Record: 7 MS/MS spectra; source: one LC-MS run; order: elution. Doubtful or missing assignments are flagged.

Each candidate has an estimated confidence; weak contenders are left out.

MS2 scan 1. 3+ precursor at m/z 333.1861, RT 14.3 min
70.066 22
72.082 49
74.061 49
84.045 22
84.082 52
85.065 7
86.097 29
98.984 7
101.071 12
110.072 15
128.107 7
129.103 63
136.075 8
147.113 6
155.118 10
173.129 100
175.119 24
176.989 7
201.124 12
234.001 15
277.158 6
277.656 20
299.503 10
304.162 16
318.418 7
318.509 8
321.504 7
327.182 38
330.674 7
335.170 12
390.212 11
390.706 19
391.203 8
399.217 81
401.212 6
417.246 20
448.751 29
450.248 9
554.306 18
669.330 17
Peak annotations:
ion	m/z
y1	147.113
y1++	74.061
y4	554.306
y4++	277.656
y5	669.330
y5++	335.170
y6++	399.217
b2	201.124
b5++	304.162
y1-H2O	129.103
y6-H2O++	390.212
y6-NH3++	390.706
a2	173.129
prec-H2O+++	327.182
Imm-K-NH3	84.082
Imm-L/I	86.097
Imm-Y	136.075
Leading candidate: ISKDYMLK (low, 40%)

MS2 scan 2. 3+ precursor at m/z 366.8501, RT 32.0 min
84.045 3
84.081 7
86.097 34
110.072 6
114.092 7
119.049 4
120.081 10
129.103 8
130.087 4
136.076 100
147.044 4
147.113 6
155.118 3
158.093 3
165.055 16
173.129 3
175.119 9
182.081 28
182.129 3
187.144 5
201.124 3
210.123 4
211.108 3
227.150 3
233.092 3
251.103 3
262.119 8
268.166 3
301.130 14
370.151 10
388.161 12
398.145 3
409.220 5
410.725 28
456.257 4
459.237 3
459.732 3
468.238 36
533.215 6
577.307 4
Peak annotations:
ion	m/z
y1	175.119
y5	577.307
y7++	410.725
y8++	468.238
y1-NH3	158.093
y8-H2O++	459.237
y8-NH3++	459.732
a2	251.103
Imm-F	120.081
Imm-Y	136.076
Leading candidate: YDSRPFASR (medium, 70%)

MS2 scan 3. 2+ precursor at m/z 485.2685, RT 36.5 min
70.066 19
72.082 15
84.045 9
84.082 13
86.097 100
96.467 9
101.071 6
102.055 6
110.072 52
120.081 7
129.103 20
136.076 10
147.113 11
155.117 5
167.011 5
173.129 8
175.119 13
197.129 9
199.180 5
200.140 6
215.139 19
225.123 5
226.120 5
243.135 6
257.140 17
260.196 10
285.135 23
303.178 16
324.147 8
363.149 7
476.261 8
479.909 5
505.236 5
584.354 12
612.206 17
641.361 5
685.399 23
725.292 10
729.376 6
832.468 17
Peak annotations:
ion	m/z
y1	175.119
y5	584.354
y6	685.399
y7	832.468
b2	285.135
a2	257.140
prec-H2O++	476.261
Imm-P	70.066
Imm-Q-NH3	84.045
Imm-L/I	86.097
Imm-Q	101.071
Imm-H	110.072
Imm-F	120.081
Leading candidate: HFTPAQLR (medium, 70%)

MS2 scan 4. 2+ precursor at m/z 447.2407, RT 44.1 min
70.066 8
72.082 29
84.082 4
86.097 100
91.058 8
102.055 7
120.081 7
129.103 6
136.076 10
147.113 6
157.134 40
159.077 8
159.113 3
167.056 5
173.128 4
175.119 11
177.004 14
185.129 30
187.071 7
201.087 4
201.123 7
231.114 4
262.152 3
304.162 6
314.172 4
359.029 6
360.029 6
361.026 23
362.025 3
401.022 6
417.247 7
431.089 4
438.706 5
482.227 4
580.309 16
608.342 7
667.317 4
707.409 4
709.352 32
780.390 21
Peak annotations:
ion	m/z
y1	175.119
y2	304.162
y3	417.247
y4	580.309
y5	709.352
y6	780.390
b2	185.129
b3	314.172
a2	157.134
internal AE	201.087
Imm-L/I	86.097
Imm-E	102.055
Imm-Y	136.076
Leading candidate: LAEYIER (fairly high, 95%)

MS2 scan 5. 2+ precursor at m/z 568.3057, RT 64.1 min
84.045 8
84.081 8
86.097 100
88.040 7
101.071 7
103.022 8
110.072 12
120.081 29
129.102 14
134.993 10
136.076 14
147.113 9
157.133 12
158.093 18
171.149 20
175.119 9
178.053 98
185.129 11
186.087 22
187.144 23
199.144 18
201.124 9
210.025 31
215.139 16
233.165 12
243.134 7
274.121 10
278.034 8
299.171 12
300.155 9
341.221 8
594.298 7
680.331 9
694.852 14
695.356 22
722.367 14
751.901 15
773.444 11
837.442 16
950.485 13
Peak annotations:
ion	m/z
y1	147.113
y7	837.442
b2	186.087
b3	299.171
y1-H2O	129.102
y7-CH4SO	773.444
a2	158.093
Imm-E-H2O	84.045
Imm-K-NH3	84.081
Imm-L/I	86.097
Leading candidate: NAIEILSTM(+15.99)K (low, 40%)

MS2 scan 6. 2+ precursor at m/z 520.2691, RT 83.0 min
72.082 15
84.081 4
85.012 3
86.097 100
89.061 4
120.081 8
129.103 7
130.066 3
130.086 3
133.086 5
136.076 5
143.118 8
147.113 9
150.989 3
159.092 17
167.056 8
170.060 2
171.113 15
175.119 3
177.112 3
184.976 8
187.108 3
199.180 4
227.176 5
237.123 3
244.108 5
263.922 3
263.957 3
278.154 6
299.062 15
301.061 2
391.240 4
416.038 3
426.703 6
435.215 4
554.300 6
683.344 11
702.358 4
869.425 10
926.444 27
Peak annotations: no ion series assigned
Leading candidate: no peptide assigned

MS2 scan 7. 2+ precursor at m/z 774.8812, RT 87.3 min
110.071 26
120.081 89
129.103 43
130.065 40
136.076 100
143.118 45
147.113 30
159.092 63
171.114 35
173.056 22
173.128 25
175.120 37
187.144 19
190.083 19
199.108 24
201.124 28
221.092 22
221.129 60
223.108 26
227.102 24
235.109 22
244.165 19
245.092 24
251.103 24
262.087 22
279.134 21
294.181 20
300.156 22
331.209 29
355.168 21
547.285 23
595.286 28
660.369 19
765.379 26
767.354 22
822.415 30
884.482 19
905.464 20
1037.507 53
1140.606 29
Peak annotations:
ion	m/z
y1	147.113
y2	294.181
y8	884.482
y11	1140.606
b2	262.087
y1-H2O	129.103
Imm-F	120.081
Leading candidate: C(+57.02)TFGQATSIAAFFK (medium, 80%)

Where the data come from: The study's record names Caenorhabditis briggsae and Pristionchus pacificus. Conditions of this sample: material: whole animals (gravid adults); genotype: wild type; treatment: IgG control (rabbit IgG); time: adult; extract: immunoprecipitation. Digestion of the proteins employed trypsin. Spectra from Q Exactive Plus, fragmentation method HCD.